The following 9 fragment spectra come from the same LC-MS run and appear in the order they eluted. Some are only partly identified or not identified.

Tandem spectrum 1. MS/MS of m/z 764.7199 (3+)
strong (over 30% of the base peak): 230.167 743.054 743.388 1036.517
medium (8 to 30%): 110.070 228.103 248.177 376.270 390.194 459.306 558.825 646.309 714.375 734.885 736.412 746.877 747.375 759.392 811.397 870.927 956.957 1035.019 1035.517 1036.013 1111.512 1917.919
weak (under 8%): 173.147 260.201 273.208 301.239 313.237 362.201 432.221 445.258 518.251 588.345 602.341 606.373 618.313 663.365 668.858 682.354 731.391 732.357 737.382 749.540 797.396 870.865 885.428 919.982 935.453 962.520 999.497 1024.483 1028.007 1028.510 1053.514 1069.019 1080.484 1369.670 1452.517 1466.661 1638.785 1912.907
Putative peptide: [TMT6plex]-C[Carbamidomethyl]QQLK[TMT6plex]SC[Carbamidomethyl]EEFM[Oxidation]K[TMT6plex] with an M+1 precursor [0.99]
Mods: a TMT 6/10/11-plex tag on the N-terminus, carbamidomethylation on C1, a TMT 6/10/11-plex tag on K5, carbamidomethylation on C7, oxidation on M11 and a TMT 6/10/11-plex tag on K12
Chemical formula: C89[13C]12H166N21[15N]3O29S3
Measured neutral mass: 2291.138 Da (M+1 peak)
Stretches of unproven order: F10-M11
Marked peaks: 376.270 -> y1, 390.194 -> b1, 518.251 -> b2, 646.309 -> b3, 759.392 -> b4, 558.825 -> b5^2, 602.341 -> b6^2, 682.354 -> b7^2, 746.877 -> b8^2, 811.397 -> b9^2, 459.306 -> y2-CH4SO, 606.373 -> y3-CH4SO, 1024.483 -> y6-CH4SO, 1111.512 -> y7-CH4SO, 362.201 -> a1, 618.313 -> a3, 743.054 -> parent-CH4SO^3, 230.167 -> whole tag, 743.388 -> parent-CH4SO^3 M+1, 747.375 -> b8^2 M+1

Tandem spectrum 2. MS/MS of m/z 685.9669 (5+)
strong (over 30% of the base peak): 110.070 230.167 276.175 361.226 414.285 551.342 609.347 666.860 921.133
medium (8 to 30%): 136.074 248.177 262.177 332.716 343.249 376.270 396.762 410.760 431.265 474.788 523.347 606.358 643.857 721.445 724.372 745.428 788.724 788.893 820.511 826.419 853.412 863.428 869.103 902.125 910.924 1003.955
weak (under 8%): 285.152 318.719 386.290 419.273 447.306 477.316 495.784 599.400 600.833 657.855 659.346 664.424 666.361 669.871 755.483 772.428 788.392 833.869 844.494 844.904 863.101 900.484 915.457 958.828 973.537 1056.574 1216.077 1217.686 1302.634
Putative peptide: [TMT6plex]-LAHLGVQIK[TMT6plex]GEDEEDN[Deamidated]NLEVRETK[TMT6plex] with an M+1 precursor [0.90]
Mods: a TMT 6/10/11-plex tag on the N-terminus, a TMT 6/10/11-plex tag on K9, deamidation on N16 and a TMT 6/10/11-plex tag on K24
Chemical formula: C139[13C]12H249N36[15N]3O50
Measured neutral mass: 3424.798 Da (M+1 peak)
Stretches of unproven order: G10-E11, N17-L18, V20-R21
Marked peaks: 376.270 -> y1, 477.316 -> y2, 606.358 -> y3, 431.265 -> y5^2, 495.784 -> y6^2, 1217.686 -> y8, 609.347 -> y8^2, 666.860 -> y9^2, 724.372 -> y10^2, 788.893 -> y11^2, 853.412 -> y12^2, 910.924 -> y13^2, 1003.955 -> y15^2, 788.724 -> y16^3, 826.419 -> y17^3, 869.103 -> y18^3, 902.125 -> y19^3, 921.133 -> y20^3, 958.828 -> y21^3, 343.249 -> b1, 414.285 -> b2, 551.342 -> b3, 276.175 -> b3^2, 664.424 -> b4, 332.716 -> b4^2, 721.445 -> b5, 361.226 -> b5^2, 820.511 -> b6, 410.760 -> b6^2, 474.788 -> b7^2, 745.428 -> y4-NH3, 844.494 -> y5-NH3, 973.537 -> y6-NH3, 600.833 -> y8-NH3^2, 657.855 -> y9-H2O^2, 844.904 -> y12-NH3^2, 386.290 -> a2, 523.347 -> a3, 285.152 -> internal-GVQ, 599.400 -> internal-QIK[TMT6plex], 659.346 -> internal-K[TMT6plex]GED, 110.070 -> imm(H), 230.167 -> whole tag

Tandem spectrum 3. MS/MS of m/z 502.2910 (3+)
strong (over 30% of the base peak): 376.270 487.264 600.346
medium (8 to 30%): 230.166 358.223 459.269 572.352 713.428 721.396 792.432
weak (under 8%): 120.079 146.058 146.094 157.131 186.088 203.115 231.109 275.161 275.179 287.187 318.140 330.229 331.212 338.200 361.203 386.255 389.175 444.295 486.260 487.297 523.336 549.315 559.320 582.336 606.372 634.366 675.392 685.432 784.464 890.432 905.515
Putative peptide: [TMT6plex]-GAEILADT[Dehydrated]FK[TMT6plex] [0.75]; [TMT6plex]-GAEILAD[Dehydrated]TFK[TMT6plex] [0.15]
Too few site-determining ions to place the modification firmly.
Measured neutral mass: 1503.851 Da
Marked peaks (top candidate): 376.270 -> y1, 523.336 -> y2, 606.372 -> y3, 721.396 -> y4, 361.203 -> y4^2, 792.432 -> y5, 905.515 -> y6, 287.187 -> b1, 358.223 -> b2, 487.264 -> b3, 600.346 -> b4, 713.428 -> b5, 784.464 -> b6, 582.336 -> b4-H2O, 330.229 -> a2, 459.269 -> a3, 572.352 -> a4, 685.432 -> a5, 203.115 -> internal-T[Dehydrated]F-CO, 231.109 -> internal-T[Dehydrated]F, 120.079 -> imm(F), 230.166 -> whole tag

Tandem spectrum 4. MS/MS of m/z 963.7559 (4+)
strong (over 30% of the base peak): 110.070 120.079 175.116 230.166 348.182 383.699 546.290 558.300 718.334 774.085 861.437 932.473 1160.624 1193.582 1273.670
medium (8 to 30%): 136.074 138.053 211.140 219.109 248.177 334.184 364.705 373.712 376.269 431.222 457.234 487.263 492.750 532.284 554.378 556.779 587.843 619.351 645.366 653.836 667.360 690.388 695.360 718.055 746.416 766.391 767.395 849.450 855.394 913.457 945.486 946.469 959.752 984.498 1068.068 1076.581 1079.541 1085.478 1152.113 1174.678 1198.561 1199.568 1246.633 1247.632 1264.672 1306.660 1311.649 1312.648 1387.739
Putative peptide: [TMT6plex]-SQSLTN[Deamidated]AFNLPEPAPPRPSLSQDEVK[TMT6plex]AETIR [0.90]
Mods: a TMT 6/10/11-plex tag on the N-terminus, deamidation on N6 and a TMT 6/10/11-plex tag on K26
Chemical formula: C163[13C]8H277N43[15N]2O55
Measured neutral mass: 3850.994 Da
Stretches of unproven order: S1-S3, P11-E12, P13-A14, P15-D23, E24-I30
Marked peaks: 175.116 -> y1, 1174.678 -> y8, 587.843 -> y8^2, 1076.581 -> y17^2, 718.055 -> y17^3, 1160.624 -> y19^2, 774.085 -> y19^3, 1273.670 -> y21^2, 849.450 -> y21^3, 532.284 -> b3, 645.366 -> b4, 746.416 -> b5, 861.437 -> b6, 932.473 -> b7, 1079.541 -> b8, 1193.582 -> b9, 1306.660 -> b10, 1068.068 -> y17-NH3^2, 1152.113 -> y19-NH3^2, 1264.672 -> y21-H2O^2, 211.140 -> internal-LP, 219.109 -> internal-AF, 120.079 -> imm(F), 230.166 -> whole tag

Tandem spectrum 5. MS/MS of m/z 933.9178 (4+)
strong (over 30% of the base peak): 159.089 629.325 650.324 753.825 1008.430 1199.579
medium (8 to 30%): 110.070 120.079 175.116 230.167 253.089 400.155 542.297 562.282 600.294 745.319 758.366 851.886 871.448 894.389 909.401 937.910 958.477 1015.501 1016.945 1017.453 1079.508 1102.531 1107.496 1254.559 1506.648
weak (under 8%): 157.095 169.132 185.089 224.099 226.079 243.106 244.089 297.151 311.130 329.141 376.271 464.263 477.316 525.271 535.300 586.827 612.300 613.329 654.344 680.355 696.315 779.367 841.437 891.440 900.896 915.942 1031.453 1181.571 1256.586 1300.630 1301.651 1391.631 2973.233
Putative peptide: [TMT6plex]-SFADEN[Deamidated]NVFHDPVDGWQNETPSGSLESPAQAR with an M+1 precursor [0.70]; [TMT6plex]-SFADEN[Deamidated]NVFHDPVDGWQN[Deamidated]ETPSGSLESPAQAR [0.15]
Measured neutral mass: 3731.642 Da (M+1 peak)
Marked peaks (top candidate): 175.116 -> y1, 542.297 -> y5, 629.325 -> y6, 758.366 -> y7, 871.448 -> y8, 958.477 -> y9, 1015.501 -> y10, 1102.531 -> y11, 1199.579 -> y12, 600.294 -> y12^2, 1300.630 -> y13, 464.263 -> b2, 535.300 -> b3, 650.324 -> b4, 779.367 -> b5, 894.389 -> b6, 1008.430 -> b7, 1107.496 -> b8, 1254.559 -> b9, 1391.631 -> b10, 696.315 -> b10^2, 1506.648 -> b11, 753.825 -> b11^2, 851.886 -> b13^2, 909.401 -> b14^2, 937.910 -> b15^2, 525.271 -> y5-NH3, 612.300 -> y6-NH3, 1181.571 -> y12-H2O, 745.319 -> b11-NH3^2, 1079.508 -> a8, 157.095 -> internal-PS-CO, 185.089 -> internal-PS, 226.079 -> internal-NE-H2O, 243.106 -> internal-QN, 244.089 -> internal-NE, 253.089 -> internal-HD, 297.151 -> internal-PAQ, 329.141 -> internal-N[Deamidated]NV, 400.155 -> internal-FHD, 110.070 -> imm(H), 120.079 -> imm(F), 159.089 -> imm(W), 230.167 -> whole tag

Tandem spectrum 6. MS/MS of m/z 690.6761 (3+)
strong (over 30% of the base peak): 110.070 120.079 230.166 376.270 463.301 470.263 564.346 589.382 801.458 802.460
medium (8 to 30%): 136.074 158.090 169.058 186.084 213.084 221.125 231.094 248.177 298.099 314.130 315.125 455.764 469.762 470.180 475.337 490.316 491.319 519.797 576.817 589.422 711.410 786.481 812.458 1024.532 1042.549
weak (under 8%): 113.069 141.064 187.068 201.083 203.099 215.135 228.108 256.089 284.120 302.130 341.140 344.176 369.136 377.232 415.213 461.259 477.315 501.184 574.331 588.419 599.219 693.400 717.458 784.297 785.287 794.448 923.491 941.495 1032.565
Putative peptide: NAEGEATELITETFTSK[TMT6plex] [0.99]
Mods: a TMT 6/10/11-plex tag on K17
Chemical formula: C86[13C]4H145N20[15N]O34
Measured neutral mass: 2069.006 Da
Stretches of unproven order: N1-A2, G4-E5, A6-I10
Marked peaks: 376.270 -> y1, 463.301 -> y2, 564.346 -> y3, 711.410 -> y4, 812.458 -> y5, 941.495 -> y6, 1042.549 -> y7, 186.084 -> b2, 315.125 -> b3, 501.184 -> b5, 693.400 -> y4-H2O, 794.448 -> y5-H2O, 923.491 -> y6-H2O, 1024.532 -> y7-H2O, 169.058 -> b2-NH3, 298.099 -> b3-NH3, 784.297 -> b8-H2O, 785.287 -> b8-NH3, 158.090 -> a2, 187.068 -> internal-EG, 201.083 -> internal-AE, 203.099 -> internal-TE-CO, 213.084 -> internal-TE-H2O, 215.135 -> internal-IT, 231.094 -> internal-TE, 284.120 -> internal-EAT-H2O, 302.130 -> internal-EAT, 344.176 -> internal-TEL, 415.213 -> internal-ATEL, 120.079 -> imm(F), 230.166 -> whole tag

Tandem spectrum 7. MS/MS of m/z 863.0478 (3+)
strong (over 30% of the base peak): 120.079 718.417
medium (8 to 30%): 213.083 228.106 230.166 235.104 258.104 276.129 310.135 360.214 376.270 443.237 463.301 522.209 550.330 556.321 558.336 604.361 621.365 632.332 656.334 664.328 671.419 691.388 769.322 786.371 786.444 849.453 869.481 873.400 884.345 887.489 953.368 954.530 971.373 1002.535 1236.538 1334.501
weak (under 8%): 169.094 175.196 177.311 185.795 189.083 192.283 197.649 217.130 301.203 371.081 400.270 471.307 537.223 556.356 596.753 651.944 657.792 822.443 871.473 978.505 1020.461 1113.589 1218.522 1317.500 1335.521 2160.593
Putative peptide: [TMT6plex]-SGS[Phospho]IDDSFTDFQEMPASSK[TMT6plex] [0.75]; [TMT6plex]-S[Phospho]GSIDDSFTDFQEMPASSK[TMT6plex] [0.20]
Too few site-determining ions to place the modification firmly.
Measured neutral mass: 2586.122 Da
Marked peaks (top candidate): 376.270 -> y1, 463.301 -> y2, 550.330 -> y3, 621.365 -> y4, 718.417 -> y5, 849.453 -> y6, 978.505 -> y7, 769.322 -> b5, 884.345 -> b6, 971.373 -> b7, 1334.501 -> b10, 443.237 -> b3-H3PO4, 556.321 -> b4-H3PO4, 786.371 -> b6-H3PO4, 873.400 -> b7-H3PO4, 953.368 -> b7-H2O, 1020.461 -> b8-H3PO4, 1236.538 -> b10-H3PO4, 169.094 -> internal-PA, 235.104 -> internal-SF, 258.104 -> internal-QE, 276.129 -> internal-FQ, 120.079 -> imm(F), 230.166 -> whole tag

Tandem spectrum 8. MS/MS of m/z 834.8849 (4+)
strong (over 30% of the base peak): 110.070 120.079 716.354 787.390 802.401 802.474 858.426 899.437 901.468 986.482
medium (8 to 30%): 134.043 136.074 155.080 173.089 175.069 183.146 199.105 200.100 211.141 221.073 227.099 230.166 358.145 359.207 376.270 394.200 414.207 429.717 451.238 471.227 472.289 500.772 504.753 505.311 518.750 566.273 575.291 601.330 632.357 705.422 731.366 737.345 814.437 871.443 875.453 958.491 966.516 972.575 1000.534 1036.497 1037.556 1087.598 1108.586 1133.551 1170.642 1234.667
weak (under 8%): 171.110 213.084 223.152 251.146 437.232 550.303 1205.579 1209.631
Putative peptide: [TMT6plex]-EIEDAAQFATADPEPPLEELGYHIYSSD [0.90]
Mods: a TMT 6/10/11-plex tag on the N-terminus
Chemical formula: C146[13C]4H219N32[15N]O53
Measured neutral mass: 3335.510 Da
Stretches of unproven order: A9-S26
Marked peaks: 134.043 -> y1, 221.073 -> y2, 359.207 -> b1, 472.289 -> b2, 601.330 -> b3, 716.354 -> b4, 787.390 -> b5, 858.426 -> b6, 986.482 -> b7, 1133.551 -> b8, 958.491 -> a7, 155.080 -> internal-AT-H2O, 171.110 -> internal-LG, 173.089 -> internal-AT, 175.069 -> internal-SS, 183.146 -> internal-PL-CO, 199.105 -> internal-PE-CO, 200.100 -> internal-AQ, 211.141 -> internal-PL, 213.084 -> internal-DP, 223.152 -> internal-HI-CO, 227.099 -> internal-PE, 251.146 -> internal-HI, 358.145 -> internal-GYH, 414.207 -> internal-YHI, 437.232 -> internal-EPPL, 471.227 -> internal-LGYH, 566.273 -> internal-PPLEE, 110.070 -> imm(H), 120.079 -> imm(F), 136.074 -> imm(Y), 230.166 -> whole tag

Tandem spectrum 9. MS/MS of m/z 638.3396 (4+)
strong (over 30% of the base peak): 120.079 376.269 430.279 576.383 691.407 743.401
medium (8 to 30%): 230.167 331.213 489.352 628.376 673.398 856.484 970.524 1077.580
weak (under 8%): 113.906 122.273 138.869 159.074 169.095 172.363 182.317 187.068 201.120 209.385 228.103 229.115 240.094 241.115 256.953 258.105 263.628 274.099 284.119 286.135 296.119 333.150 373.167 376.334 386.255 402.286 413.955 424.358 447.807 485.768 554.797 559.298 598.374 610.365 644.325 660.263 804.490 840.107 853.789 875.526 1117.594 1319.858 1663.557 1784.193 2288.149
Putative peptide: [TMT6plex]-TVPTDINFAN[Deamidated]AVSDALDSLK[TMT6plex] [0.85]
Mods: a TMT 6/10/11-plex tag on the N-terminus, deamidation on N10 and a TMT 6/10/11-plex tag on K20
Chemical formula: C107[13C]8H186N24[15N]2O38
Measured neutral mass: 2549.329 Da
Stretches of unproven order: P3-T4, A9-V12, S13-D14
Marked peaks: 376.269 -> y1, 489.352 -> y2, 576.383 -> y3, 691.407 -> y4, 804.490 -> y5, 875.526 -> y6, 1077.580 -> y8, 331.213 -> b1, 430.279 -> b2, 628.376 -> b4, 743.401 -> b5, 856.484 -> b6, 970.524 -> b7, 1117.594 -> b8, 673.398 -> y4-H2O, 610.365 -> b4-H2O, 402.286 -> a2, 159.074 -> internal-AN[Deamidated]-CO, 187.068 -> internal-AN[Deamidated], 201.120 -> internal-SL, 229.115 -> internal-DI, 258.105 -> internal-AN[Deamidated]A, 274.099 -> internal-SDA, 286.135 -> internal-N[Deamidated]AV, 333.150 -> internal-NFA, 373.167 -> internal-N[Deamidated]AVS, 120.079 -> imm(F), 230.167 -> whole tag

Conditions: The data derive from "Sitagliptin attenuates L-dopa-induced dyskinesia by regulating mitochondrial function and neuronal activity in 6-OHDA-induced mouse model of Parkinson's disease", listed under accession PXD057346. Sample species: Mus musculus. The study tests whether sitagliptin, an antidiabetic drug, reduces L-dopa-induced dyskinesia in a mouse model of Parkinson's disease made by unilateral 6-OHDA lesion. Lesioned mice received L-dopa with vehicle or with sitagliptin for 11 days, and striatal proteomes were compared by TMT 11-plex labelling with high-pH fractionation. Experimental condition: run type: fraction series; material: striatum; mixed conditions: vehicle + L-dopa and sitagliptin + L-dopa; fraction: fraction 01. Proteins were subjected to digestion with trypsin. MS2 spectra: HCD, acquired on Orbitrap Exploris 240.